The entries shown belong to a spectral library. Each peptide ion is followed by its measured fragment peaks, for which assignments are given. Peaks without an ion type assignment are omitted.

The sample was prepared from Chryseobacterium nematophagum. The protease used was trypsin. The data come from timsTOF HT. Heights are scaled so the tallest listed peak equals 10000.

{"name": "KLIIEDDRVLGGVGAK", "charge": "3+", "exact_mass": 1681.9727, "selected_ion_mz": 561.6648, "peaks": [[275.173, 264, "y_3"], [355.269, 576, "b_3"], [488.281, 438, "y_6"], [601.363, 373, "y_7"], [655.378, 317, "b_12++"], [696.398, 241, "b_13-NH3++"], [712.423, 715, "b_6"], [769.441, 501, "y_15-NH3++"], [856.537, 838, "y_9"], [971.566, 3442, "y_10"], [1068.578, 403, "y_11-H2O"], [1086.592, 753, "y_11"], [1215.630, 2776, "y_12"], [1328.721, 5433, "y_13"], [1408.820, 597, "b_13"], [1423.781, 397, "y_14-H2O"], [1441.802, 10000, "y_14"], [1448.822, 261, "b_14-NH3"], [1465.844, 460, "b_14"], [1554.888, 5681, "y_15"], [1682.983, 7254, "precursor"]]}
P(correct): 99%

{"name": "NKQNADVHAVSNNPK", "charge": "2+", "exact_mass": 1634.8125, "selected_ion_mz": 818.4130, "peaks": [[559.287, 165, "y_5"], [658.350, 155, "y_6"], [671.311, 197, "b_6"], [697.349, 188, "y_13++"], [729.390, 169, "y_7"], [770.377, 173, "b_7"], [866.450, 349, "y_8"], [907.441, 138, "b_8"], [965.519, 154, "y_9"], [1077.544, 102, "b_10"], [1080.549, 136, "y_10"], [1151.581, 125, "y_11"], [1265.617, 166, "y_12"], [1375.674, 136, "y_13-H2O"], [1376.648, 220, "y_13-NH3"], [1392.677, 157, "b_13"], [1393.680, 400, "y_13"], [1521.786, 173, "y_14"], [1635.822, 10000, "precursor"]]}
P(correct): 99%